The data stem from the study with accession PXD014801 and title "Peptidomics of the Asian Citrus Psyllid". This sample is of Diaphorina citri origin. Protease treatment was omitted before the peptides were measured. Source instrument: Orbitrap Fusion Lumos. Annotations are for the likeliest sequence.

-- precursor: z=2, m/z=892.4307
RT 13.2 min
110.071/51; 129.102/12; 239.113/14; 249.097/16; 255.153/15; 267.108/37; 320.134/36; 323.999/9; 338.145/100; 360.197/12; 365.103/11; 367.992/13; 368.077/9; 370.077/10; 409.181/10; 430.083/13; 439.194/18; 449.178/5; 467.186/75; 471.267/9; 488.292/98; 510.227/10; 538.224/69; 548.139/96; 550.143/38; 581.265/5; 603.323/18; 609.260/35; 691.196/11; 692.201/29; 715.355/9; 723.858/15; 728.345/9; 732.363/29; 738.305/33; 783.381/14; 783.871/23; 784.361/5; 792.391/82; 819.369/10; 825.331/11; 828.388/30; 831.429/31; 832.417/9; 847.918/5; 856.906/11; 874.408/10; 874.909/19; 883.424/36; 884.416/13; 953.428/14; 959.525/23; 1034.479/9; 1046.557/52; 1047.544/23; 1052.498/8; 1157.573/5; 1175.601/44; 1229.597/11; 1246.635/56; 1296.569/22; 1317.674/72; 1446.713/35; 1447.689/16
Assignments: y4 (488.292); y5 (603.323); y6 (732.363); y7 (831.429); y8 (959.525); y9 (1046.557); y10 (1175.601); y11 (1246.635); y12 (1317.674); y13 (1446.713); y13^2+ (723.858); y14^2+ (792.391); y15^2+ (856.906); b3 (338.145); b4 (467.186); b5 (538.224); b6 (609.260); b7 (738.305); b8 (825.331); b9 (953.428); b10 (1052.498); b12 (1296.569); b15^2+ (819.369); y1-H2O (129.102); y4-NH3 (471.267); y10-H2O (1157.573); y11-NH3 (1229.597); y13-NH3^2+ (715.355); y14-H2O^2+ (783.381); b3-H2O (320.134); b4-H2O (449.178); b10-H2O (1034.479); a4 (439.194); a5 (510.227); a6 (581.265); parent-H2O^2+ (883.424); internal EH-CO (239.113); internal EH-H2O (249.097); internal EH (267.108); internal HEAA (409.181); immonium H (110.071)
Hits:
1. AEHEAAESKVEDNRAK - very high, 99%
PTMs: none
Chemical formula: C72H118N24O29
Precursor error: -1.6 ppm
Cleavages seen: 13 of 15
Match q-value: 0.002
Protein match: Prisilkin-39-like (LOC103518540, A0A1S3DIT0)
Species: Diaphorina citri
Neutral mass: 1782.847 Da
Order taken from the database: N13-A15